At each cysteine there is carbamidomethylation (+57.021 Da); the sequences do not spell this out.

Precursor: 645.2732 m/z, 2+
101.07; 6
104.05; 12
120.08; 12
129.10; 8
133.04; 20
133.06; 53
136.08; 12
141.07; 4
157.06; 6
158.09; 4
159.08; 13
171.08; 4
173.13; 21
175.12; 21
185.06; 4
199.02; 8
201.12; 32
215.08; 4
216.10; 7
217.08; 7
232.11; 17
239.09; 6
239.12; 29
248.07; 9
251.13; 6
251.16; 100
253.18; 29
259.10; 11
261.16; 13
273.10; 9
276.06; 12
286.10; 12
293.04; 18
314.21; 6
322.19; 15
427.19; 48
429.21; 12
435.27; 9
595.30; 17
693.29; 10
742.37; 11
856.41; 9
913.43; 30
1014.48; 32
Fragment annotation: 1014.48 y8, 913.43 y7, 175.12 y1, 133.04 immonium C(cam), 595.30 y4, 322.19 y2, 120.08 immonium F, 276.06 b2, 742.37 y5, 435.27 y3, 248.07 a2, 856.41 y6, 158.09 y1-NH3
What it could be: {"DCTGNFCLFR": 0.99}
Modifications: only the fixed ones
Formula: C54H80N16O17S2
Calculated monoisotopic mass: 1288.5329 Da
Precursor error: -0.8 ppm
Matched intensity: 28%
Backbone bonds with an ion: 8 of 9
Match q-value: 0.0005
Order not shown by the fragments: D1-C2

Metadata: The sample was taken from Rattus norvegicus. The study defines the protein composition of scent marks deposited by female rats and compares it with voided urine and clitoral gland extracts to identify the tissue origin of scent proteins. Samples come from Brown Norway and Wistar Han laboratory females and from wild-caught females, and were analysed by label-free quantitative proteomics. The digesting enzyme was trypsin.